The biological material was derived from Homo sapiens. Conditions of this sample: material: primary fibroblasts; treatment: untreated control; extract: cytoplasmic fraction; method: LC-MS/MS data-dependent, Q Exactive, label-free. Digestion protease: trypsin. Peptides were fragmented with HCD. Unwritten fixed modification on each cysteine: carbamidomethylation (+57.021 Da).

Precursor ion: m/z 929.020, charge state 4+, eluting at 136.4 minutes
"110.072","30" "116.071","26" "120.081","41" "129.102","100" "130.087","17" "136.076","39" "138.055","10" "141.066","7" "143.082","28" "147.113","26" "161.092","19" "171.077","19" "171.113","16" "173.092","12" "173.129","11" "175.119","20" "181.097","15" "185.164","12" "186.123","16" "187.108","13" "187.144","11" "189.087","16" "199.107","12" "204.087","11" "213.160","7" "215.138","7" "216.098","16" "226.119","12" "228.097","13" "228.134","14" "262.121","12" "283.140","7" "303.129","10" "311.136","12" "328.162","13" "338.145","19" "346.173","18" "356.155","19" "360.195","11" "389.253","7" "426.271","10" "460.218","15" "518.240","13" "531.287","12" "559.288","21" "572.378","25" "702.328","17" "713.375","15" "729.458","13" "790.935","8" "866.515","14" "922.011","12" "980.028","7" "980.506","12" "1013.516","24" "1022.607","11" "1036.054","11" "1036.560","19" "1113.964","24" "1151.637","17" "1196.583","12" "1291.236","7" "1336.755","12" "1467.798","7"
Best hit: STGGAPTFNVTVTKTDKTLVLLMGKEGVHGGLINKK isolated at M+1 (probable, 90%)
Modified residues: none | Calculated mass: 3711.0393 Da | Explained intensity: 48% | Cleavages seen: 10 of 35 | From protein: Profilin-1 (PFN1, P07737) | Protein's organism: Homo sapiens | Order not fixed by the main ion series: S1-T2, A5-L22, G24-K25, G27-V28, G30-I33, N34-K35
Assigned peaks: 147.113 [y1] | 389.253 [y3] | 729.458 [y7] | 866.515 [y8] | 1022.607 [y10] | 1151.637 [y11] | 1336.755 [y13] | 1467.798 [y14] | 189.087 [b2] | 303.129 [b4] | 129.102 [y1-18] | 130.087 [y1-17] | 171.077 [b2-18] | 228.097 [b3-18] | 356.155 [b5-18] | 161.092 [a2] | 216.098 [internal TGG] | 226.119 [internal GAP] | 228.134 [internal GGL] | 283.140 [internal GGAP] | 328.162 [internal PTF-18] | 346.173 [internal PTF] | 460.218 [internal PTFN] | 559.288 [internal PTFNV] | 110.072 [imm. H] | 120.081 [imm. F]